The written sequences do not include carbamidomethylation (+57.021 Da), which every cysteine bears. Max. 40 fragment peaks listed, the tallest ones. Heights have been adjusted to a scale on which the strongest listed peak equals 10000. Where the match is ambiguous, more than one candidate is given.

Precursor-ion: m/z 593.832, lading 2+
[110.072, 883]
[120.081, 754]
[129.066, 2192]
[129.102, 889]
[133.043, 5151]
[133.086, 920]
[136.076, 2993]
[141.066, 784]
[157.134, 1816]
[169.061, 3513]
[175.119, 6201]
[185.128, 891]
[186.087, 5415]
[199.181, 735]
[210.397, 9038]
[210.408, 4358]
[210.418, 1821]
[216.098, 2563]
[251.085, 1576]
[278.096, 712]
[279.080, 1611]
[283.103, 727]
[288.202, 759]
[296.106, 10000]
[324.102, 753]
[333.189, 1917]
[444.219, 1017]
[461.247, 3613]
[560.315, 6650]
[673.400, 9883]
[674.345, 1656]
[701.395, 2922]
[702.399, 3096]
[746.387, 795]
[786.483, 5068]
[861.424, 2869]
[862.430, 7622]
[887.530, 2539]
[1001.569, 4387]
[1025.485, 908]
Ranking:
#1 GQNTLLVQGTR | 99%
Molecular formula: C49H87N17O17
Theoretical neutral mass: 1185.6466 Da
Backbone bonds with an ion: 8 of 10
Precursor neutral mass: 1185.649 Da
Marked peaks: 169.061 is b2-NH3; 175.119 is y1; 186.087 is b2; 216.098 is internal NT; 283.103 is b3-NH3; 333.189 is y3; 444.219 is y4-NH3; 461.247 is y4; 560.315 is y5; 673.400 is y6; 786.483 is y7; 887.530 is y8; 1001.569 is y9

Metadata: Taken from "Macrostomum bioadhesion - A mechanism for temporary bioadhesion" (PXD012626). Source species: Macrostomum lignano. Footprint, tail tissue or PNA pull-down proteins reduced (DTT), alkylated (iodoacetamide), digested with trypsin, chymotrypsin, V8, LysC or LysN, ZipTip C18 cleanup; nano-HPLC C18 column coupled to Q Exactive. Conditions of this sample: strain: DV1; material: tail tissue; extract: deglycosylated. The digestion used trypsin. Tandem mass spectra were obtained on Q Exactive by means of HCD fragmentation.